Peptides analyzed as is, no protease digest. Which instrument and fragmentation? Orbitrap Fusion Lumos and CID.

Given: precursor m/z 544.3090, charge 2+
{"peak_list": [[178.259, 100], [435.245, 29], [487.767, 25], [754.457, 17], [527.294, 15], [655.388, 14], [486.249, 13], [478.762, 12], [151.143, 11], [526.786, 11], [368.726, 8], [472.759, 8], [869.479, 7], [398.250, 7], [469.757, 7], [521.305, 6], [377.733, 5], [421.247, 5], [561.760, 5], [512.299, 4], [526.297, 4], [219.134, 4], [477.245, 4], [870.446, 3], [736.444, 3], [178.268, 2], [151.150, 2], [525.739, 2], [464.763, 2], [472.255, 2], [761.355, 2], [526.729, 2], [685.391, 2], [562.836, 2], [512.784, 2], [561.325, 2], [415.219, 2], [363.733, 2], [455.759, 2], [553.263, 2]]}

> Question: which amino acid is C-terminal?
It is leucine or isoleucine (L/I).

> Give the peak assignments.
219.134 -> y2; 368.726 -> b6-H2O++; 377.733 -> b6++; 398.250 -> b3; 415.219 -> y4-H2O; 435.245 -> b7++; 469.757 -> b8-H2O++; 478.762 -> b8++; 527.294 -> b4; 561.325 -> y5; 655.388 -> b5; 736.444 -> b6-H2O; 754.457 -> b6; 869.479 -> b7

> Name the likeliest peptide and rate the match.
RIQEKVDSI
Est. probability: 99%

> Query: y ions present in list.
y2 and y5.